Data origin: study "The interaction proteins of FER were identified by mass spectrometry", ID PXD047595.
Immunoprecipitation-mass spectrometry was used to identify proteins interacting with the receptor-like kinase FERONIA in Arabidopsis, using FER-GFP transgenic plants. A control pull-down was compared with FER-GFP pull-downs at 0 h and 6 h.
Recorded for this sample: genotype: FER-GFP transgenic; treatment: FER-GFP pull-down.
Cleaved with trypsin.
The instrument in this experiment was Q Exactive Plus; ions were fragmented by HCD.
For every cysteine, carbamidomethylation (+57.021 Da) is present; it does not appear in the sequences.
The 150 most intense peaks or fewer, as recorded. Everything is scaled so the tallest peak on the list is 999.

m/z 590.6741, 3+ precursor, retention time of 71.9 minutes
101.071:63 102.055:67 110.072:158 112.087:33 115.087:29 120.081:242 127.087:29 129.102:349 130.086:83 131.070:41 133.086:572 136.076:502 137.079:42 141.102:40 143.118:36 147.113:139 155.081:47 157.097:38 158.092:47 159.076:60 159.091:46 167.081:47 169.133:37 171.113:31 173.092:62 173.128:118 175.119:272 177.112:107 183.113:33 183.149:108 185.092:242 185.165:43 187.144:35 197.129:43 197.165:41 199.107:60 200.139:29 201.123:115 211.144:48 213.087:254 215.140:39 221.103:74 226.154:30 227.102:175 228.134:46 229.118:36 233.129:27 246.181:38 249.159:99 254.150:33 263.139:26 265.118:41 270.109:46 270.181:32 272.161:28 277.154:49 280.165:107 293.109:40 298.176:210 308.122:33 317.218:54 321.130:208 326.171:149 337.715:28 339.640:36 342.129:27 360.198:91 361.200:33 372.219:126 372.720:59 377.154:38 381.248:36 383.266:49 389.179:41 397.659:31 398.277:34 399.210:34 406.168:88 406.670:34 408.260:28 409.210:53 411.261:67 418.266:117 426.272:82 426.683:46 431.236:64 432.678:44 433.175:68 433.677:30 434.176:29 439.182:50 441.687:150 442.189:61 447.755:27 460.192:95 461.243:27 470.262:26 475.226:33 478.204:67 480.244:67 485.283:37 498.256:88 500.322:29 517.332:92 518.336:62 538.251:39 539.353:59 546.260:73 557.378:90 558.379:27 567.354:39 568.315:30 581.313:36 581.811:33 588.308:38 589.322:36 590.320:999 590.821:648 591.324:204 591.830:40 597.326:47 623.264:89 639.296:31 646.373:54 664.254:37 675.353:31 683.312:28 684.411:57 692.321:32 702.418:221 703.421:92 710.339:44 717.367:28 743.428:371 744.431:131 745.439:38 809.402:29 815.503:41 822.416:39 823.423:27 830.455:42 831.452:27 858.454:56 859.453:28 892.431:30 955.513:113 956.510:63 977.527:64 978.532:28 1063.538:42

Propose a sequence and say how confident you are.
YLKPSIIPDPEVTAVK
Probability correct: 0.99

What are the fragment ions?
147.113 (y1), 246.181 (y2), 317.218 (y3), 418.266 (y4), 517.332 (y5), 646.373 (y6), 743.428 (y7), 372.219 (y7^2+), 858.454 (y8), 955.513 (y9), 277.154 (b2), 702.418 (b6), 815.503 (b7), 129.102 (y1-H2O), 130.086 (y1-NH3), 201.123 (y4-NH3^2+), 684.411 (b6-H2O), 249.159 (a2), 254.150 (internal VTA-H2O), 272.161 (internal VTA), 280.165 (internal PSI-H2O), 298.176 (internal PSI), 326.171 (internal IPD), 342.129 (internal DPE), 411.261 (internal PSII), 426.272 (internal LKPS), 439.182 (internal PDPE), 498.256 (internal PEVTA), 538.251 (internal PDPEV), 597.326 (internal PEVTAV), 639.296 (internal PDPEVT), 102.055 (immonium E), 136.076 (immonium Y), 137.079 (immonium Y isotope), 372.720 (y7^2+ isotope), 518.336 (y5 isotope), 703.421 (b6 isotope), 744.431 (y7 isotope), 745.439 (y7 2nd isotope), 859.453 (y8 isotope), 956.510 (y9 isotope)